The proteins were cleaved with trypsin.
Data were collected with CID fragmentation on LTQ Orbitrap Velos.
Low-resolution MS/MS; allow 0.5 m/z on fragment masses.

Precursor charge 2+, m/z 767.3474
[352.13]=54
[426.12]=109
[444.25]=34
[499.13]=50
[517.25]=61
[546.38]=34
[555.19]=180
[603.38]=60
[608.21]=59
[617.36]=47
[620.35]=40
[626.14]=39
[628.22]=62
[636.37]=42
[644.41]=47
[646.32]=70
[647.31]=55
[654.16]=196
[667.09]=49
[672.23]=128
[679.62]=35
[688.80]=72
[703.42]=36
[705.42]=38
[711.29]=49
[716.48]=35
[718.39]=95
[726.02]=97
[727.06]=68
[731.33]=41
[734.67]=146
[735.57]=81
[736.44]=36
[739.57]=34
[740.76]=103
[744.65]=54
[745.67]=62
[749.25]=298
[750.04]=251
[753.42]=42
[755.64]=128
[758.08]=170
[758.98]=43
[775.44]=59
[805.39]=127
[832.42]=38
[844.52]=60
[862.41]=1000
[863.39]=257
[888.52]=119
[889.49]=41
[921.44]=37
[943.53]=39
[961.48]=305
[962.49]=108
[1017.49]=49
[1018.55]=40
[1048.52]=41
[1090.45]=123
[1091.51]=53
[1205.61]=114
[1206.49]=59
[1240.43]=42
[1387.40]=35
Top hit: EAGADEVGSDDLVEK
Confidence: 99%
Next best: none found
Modifications: none
Precursor error: -2.6 ppm
Share of listed intensity explained: 47%
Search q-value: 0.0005
Order not fixed by the main ion series: E1-A4, D11-K15
Fragment assignments:
b(5)-H2O	426.12
b(5)	444.25
b(6)-H2O	555.19
y(5)	603.38
b(7)	672.23
b(8)-H2O	711.29
y(6)	718.39
y(7)	805.39
y(8)	862.41
y(8) iso1	863.39
y(9)-H2O	943.53
y(9)	961.48
y(9) iso1	962.49
y(10)	1090.45
y(10) iso1	1091.51
y(11)	1205.61
y(11) iso1	1206.49
b(13)-H2O	1240.43